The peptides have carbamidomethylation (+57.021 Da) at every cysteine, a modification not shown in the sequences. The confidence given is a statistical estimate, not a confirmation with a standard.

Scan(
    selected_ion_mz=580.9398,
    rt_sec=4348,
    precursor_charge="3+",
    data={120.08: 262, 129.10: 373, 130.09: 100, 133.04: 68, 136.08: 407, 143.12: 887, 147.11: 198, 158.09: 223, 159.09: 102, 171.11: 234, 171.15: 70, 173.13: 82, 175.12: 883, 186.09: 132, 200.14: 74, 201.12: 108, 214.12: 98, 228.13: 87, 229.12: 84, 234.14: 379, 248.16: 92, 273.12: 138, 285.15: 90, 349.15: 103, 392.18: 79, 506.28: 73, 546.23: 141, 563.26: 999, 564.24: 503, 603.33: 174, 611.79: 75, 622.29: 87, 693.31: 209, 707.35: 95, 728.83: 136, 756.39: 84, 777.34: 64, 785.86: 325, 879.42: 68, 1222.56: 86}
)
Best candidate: AVNAYEDVEKCIDSK
How sure: 0.99
Next best: n/a
Modified residues: only the fixed ones
Calculated monoisotopic mass: 1739.8036 Da
Error: -3.5 ppm
Intensity explained: 46%
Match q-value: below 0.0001
Measured neutral mass: 1739.798 Da
Residues whose order the peaks leave open: A1-V2, E6-V8, E9-K10, C11-D13
Assigned peaks: y1-H2O = 129.10, y1-NH3 = 130.09, imm(C(cam)) = 133.04, imm(Y) = 136.08, a2 = 143.12, y1 = 147.11, b2 = 171.11, y2 = 234.14, b3 = 285.15, int NAY = 349.15, y10^2 = 611.79, y5 = 622.29, y11^2 = 693.31, y12^2 = 728.83, y13-NH3^2 = 777.34, y13^2 = 785.86, y7 = 879.42, y10 = 1222.56

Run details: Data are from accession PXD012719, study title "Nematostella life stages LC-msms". Origin (species): Nematostella vectensis. The proteins underwent trypsin digestion. MS/MS on Q Exactive, fragmentation by HCD.